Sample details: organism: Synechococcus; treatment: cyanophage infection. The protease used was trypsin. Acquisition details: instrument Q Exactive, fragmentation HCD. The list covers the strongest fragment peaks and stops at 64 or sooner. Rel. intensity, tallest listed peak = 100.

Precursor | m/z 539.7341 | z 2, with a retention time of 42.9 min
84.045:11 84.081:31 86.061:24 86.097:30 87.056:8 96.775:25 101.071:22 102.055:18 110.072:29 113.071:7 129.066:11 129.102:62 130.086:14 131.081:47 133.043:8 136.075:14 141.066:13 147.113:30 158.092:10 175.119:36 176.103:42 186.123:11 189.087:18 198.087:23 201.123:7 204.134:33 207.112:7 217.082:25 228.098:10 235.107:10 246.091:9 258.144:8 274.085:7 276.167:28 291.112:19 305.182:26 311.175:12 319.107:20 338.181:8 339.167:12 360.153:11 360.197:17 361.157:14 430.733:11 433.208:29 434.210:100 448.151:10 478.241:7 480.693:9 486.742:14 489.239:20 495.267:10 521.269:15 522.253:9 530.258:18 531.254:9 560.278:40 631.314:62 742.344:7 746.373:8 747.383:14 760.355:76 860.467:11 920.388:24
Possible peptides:
- [Carbamidomethyl]-TC[Carbamidomethyl]EAAEANR (prob. 0.80)
Precursor neutral mass: 1077.454 Da
Explained peaks:
84.045  imm(E-H2O)
87.056  imm(N)
102.055  imm(E)
131.081  a1
133.043  imm(C(cam))
158.092  y1-NH3
175.119  y1
291.112  a2
319.107  b2
360.197  y3
448.151  b3
489.239  y4
560.278  y5
631.314  y6
742.344  y7-H2O
760.355  y7
920.388  y8